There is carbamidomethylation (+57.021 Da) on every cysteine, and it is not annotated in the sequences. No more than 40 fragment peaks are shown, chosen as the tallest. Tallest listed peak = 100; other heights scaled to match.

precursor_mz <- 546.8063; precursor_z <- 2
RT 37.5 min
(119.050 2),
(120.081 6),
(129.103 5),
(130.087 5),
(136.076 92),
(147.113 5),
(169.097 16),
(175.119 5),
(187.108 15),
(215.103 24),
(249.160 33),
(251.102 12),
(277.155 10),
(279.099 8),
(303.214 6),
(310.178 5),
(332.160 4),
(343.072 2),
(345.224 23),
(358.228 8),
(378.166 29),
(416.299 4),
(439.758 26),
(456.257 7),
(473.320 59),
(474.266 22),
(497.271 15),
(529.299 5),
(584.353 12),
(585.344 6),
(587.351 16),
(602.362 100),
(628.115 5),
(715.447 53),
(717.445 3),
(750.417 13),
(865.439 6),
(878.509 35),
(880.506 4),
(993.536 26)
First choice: VDYLEGIRK
Confidence: 99%
PTMs: none
Chemical formula: C49H81N13O15
Precursor mass error: +0.5 ppm
Bond coverage: 8 of 8
Species: Homo sapiens
Observed mass: 1091.598 Da
Order taken from the database: none
Fragment matches:
* 129.103 = y1-H2O+
* 130.087 = y1-NH3+
* 136.076 = imm(Y)
* 147.113 = y1+
* 187.108 = a2+
* 215.103 = b2+
* 249.160 = int YL-CO
* 251.102 = int DY-CO
* 277.155 = int YL
* 279.099 = int DY
* 303.214 = y2+
* 358.228 = y6++
* 378.166 = b3+
* 416.299 = y3+
* 439.758 = y7++
* 456.257 = int EGIR
* 473.320 = y4+
* 497.271 = y8++
* 584.353 = y5-H2O+
* 602.362 = y5+
* 715.447 = y6+
* 878.509 = y7+
* 993.536 = y8+

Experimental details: Species: Homo sapiens. Fragmentation method: HCD.